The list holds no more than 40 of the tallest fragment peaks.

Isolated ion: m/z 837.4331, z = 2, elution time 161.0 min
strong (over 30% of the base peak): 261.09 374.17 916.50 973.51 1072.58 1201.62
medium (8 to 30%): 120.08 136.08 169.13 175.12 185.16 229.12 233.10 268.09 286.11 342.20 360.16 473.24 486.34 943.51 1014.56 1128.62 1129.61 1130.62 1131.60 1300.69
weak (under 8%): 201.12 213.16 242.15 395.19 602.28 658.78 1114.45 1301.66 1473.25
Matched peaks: 175.12 -> y1 | 185.16 -> internal-LV-CO | 201.12 -> internal-VE-CO | 213.16 -> internal-LV | 229.12 -> internal-VE | 233.10 -> a2 | 261.09 -> b2 | 342.20 -> internal-ELV | 360.16 -> internal-MDL | 374.17 -> b3 | 473.24 -> b4 | 486.34 -> y4 | 602.28 -> b5 | 916.50 -> y8 | 973.51 -> y9 | 1072.58 -> y10 | 1201.62 -> y11 | 1300.69 -> y12
Putative peptide: MELVEVGPSMDLVVR (secure, 99%)
Calculated mass: 1672.8528 Da
Precursor mass error: -0.7 ppm
Backbone bonds with an ion: 8 of 14
Precursor neutral mass: 1672.852 Da
Residues whose order the peaks leave open: M1-E2, P8-D11, L12-V14

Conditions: Proteins were proteolysed with trypsin. MS instrument: Q Exactive.